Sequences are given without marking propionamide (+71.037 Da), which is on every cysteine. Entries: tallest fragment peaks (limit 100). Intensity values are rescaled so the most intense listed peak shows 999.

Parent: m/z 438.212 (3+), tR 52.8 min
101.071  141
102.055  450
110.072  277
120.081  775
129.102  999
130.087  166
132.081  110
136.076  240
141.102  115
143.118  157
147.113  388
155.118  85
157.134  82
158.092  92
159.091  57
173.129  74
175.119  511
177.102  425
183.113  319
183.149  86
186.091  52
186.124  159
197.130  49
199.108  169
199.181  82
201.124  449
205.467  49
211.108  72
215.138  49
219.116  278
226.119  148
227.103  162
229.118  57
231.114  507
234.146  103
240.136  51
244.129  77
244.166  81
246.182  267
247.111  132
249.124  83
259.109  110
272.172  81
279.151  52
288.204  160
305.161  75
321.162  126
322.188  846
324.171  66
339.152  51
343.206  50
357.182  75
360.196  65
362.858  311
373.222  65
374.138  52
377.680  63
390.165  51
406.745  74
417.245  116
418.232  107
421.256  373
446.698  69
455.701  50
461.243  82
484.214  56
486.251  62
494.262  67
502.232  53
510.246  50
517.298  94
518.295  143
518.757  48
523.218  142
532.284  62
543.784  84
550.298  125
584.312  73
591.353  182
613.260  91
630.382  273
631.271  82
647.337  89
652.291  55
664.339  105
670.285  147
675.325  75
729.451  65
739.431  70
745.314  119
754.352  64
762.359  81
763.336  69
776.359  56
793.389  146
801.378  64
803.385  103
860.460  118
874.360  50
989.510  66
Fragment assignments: 102.055 [a1], 120.081 [F immonium], 158.092 [y1-NH3], 175.119 [y1], 249.124 [a2], 259.109 [b2-H2O], 305.161 [y2-NH3], 322.188 [y2], 374.138 [b3-H2O], 421.256 [y3], 461.243 [y7 2+], 502.232 [b4-H2O], 510.246 [y8-NH3 2+], 518.757 [y8 2+], 532.284 [y4-H2O], 550.298 [y4], 631.271 [b5-H2O], 664.339 [y5], 745.314 [b6-H2O], 763.336 [b6], 776.359 [y6-NH3], 793.389 [y6], 874.360 [b7-H2O]
Best match: EFDKENEVFR
Est. probability: 99%
Mods: none
Cleavages seen: 8 of 9
Protein match: Zinc finger CCCH domain-containing protein 18 (ZC3H18, Q86VM9)
Position in protein: 340-349
Protein's organism: Homo sapiens
Order not fixed by the main ion series: E1-F2

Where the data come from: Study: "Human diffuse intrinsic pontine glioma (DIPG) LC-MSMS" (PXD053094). The sample was taken from Homo sapiens. Experimental condition: material: anti-Flag immunoprecipitate from whole-cell lysate; extract: Flag affinity pull-down, SDS-PAGE gel bands. Enzymatic digestion was performed using trypsin. The mass spectrometer used was Q Exactive HF, with HCD as the fragmentation method.